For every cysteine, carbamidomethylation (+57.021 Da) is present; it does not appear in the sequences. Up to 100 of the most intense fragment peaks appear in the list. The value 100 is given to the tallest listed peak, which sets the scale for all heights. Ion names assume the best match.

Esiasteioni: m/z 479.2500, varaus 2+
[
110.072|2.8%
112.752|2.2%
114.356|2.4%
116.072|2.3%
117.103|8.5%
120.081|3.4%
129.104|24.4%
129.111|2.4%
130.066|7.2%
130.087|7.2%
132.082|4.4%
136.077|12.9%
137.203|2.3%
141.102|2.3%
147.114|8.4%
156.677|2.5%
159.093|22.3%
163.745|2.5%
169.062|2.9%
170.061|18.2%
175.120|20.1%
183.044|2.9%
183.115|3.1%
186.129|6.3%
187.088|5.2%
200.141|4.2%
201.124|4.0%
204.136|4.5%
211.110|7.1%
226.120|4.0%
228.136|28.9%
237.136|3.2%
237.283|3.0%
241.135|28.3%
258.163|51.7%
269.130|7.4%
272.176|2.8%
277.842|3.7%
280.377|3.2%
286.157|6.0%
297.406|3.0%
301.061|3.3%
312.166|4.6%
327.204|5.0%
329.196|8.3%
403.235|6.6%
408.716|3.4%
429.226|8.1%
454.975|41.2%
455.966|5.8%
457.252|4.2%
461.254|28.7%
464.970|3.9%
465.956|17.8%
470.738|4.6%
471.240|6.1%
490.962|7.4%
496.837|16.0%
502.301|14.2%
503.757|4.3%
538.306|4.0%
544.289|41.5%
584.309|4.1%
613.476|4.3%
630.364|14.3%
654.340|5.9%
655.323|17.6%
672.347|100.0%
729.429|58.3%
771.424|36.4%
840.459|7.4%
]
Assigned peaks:
* 159.093 = imm. W
* 175.120 = y1
* 258.163 = a2
* 272.176 = y2
* 286.157 = b2
* 312.166 = y3-NH3
* 329.196 = y3
* 457.252 = y4
* 470.738 = precursor-NH3^2
* 544.289 = y5
* 654.340 = y6-H2O
* 655.323 = y6-NH3
* 672.347 = y6
* 771.424 = y7
Possible peptides:
1. WVQSQGPR [0.99]
Chemical formula: C42H64N14O12
Calculated mass: 956.4828 Da
Share of listed intensity explained: 39%
Bonds covered: 7 of 7
From protein: Zinc finger and SCAN domain-containing protein 1 (ZSCAN1, Q8NBB4)
Measured neutral mass: 956.485 Da
Order taken from the database: none

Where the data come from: Sample from Homo sapiens. Spectra were acquired by HCD fragmentation.